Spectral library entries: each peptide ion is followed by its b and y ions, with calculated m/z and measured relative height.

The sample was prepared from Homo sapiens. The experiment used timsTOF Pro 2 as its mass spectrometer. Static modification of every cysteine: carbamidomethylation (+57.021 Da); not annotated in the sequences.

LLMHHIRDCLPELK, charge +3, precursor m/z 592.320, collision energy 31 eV
1) <227.175, 34> = b2
2) <260.197, 48> = y2
3) <451.263, 52> = b7^2+
4) <486.292, 36> = y4
5) <495.275, 25> = b4
6) <515.771, 100> = y8^2+
7) <572.313, 47> = y9^2+
8) <588.792, 36> = b9^2+
9) <632.334, 63> = b5
10) <640.843, 43> = y10^2+
11) <645.334, 55> = b10^2+
12) <709.372, 41> = y11^2+
13) <745.418, 31> = b6
14) <758.382, 48> = b12^2+
15) <759.407, 29> = y6
16) <774.892, 82> = y12^2+
17) <814.924, 25> = b13^2+
18) <831.434, 39> = y13^2+
19) <874.434, 51> = y7
20) <1143.619, 11> = y9
21) <1176.577, 11> = b9
22) <1280.678, 29> = y10
23) <1289.661, 36> = b10

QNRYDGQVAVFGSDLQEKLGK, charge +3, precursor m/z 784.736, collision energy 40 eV
1) <204.134, 35> = y2
2) <431.694, 46> = b7^2+
3) <445.313, 31> = y4
4) <481.228, 100> = b8^2+
5) <516.747, 87> = b9^2+
6) <537.793, 25> = y10^2+
7) <566.281, 74> = b10^2+
8) <574.356, 52> = y5
9) <611.327, 53> = y11^2+
10) <639.815, 61> = b11^2+
11) <660.862, 48> = y12^2+
12) <668.326, 33> = b12^2+
13) <677.300, 49> = b5
14) <696.380, 58> = y13^2+
15) <702.414, 53> = y6
16) <734.322, 42> = b6
17) <815.499, 35> = y7
18) <862.380, 53> = b7
19) <930.525, 79> = y8
20) <961.449, 50> = b8
21) <1017.557, 28> = y9
22) <1018.495, 58> = b18^2+
23) <1032.486, 49> = b9
24) <1074.579, 31> = y10
25) <1075.037, 28> = b19^2+
26) <1103.548, 14> = b20^2+
27) <1131.554, 41> = b10
28) <1221.647, 56> = y11
29) <1278.623, 62> = b11
30) <1320.716, 26> = y12
31) <1335.644, 20> = b12
32) <1391.753, 58> = y13

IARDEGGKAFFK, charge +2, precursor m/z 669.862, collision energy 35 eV
1) <441.250, 54> = y3
2) <512.287, 51> = y4
3) <585.299, 69> = b5
4) <827.437, 100> = b8
5) <883.467, 53> = y8
6) <898.474, 59> = b9
7) <998.494, 69> = y9
8) <1045.542, 86> = b10
9) <1192.611, 83> = b11

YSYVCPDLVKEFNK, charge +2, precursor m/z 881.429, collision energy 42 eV
1) <408.224, 77> = y3
2) <414.166, 85> = b3
3) <513.234, 83> = b4
4) <537.267, 49> = y4
5) <665.362, 66> = y5
6) <673.265, 69> = b5
7) <764.430, 97> = y6
8) <885.345, 69> = b7
9) <992.541, 69> = y8
10) <998.429, 76> = b8
11) <1089.594, 100> = y9
12) <1097.497, 79> = b9
13) <1249.625, 48> = y10
14) <1348.693, 62> = y11
15) <1354.635, 93> = b11

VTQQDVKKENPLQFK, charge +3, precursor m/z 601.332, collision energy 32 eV
1) <294.181, 38> = y2
2) <422.240, 71> = y3
3) <438.235, 48> = y7^2+
4) <528.788, 51> = b9^2+
5) <535.324, 36> = y4
6) <566.330, 84> = y9^2+
7) <585.809, 78> = b10^2+
8) <615.864, 77> = y10^2+
9) <632.377, 45> = y5
10) <673.377, 74> = y11^2+
11) <737.407, 45> = y12^2+
12) <746.420, 45> = y6
13) <799.431, 59> = b7
14) <801.436, 100> = y13^2+
15) <828.441, 62> = b14^2+
16) <851.960, 66> = y14^2+
17) <875.462, 27> = y7
18) <1003.557, 32> = y8
19) <1131.652, 71> = y9
20) <1230.720, 14> = y10
21) <1345.747, 47> = y11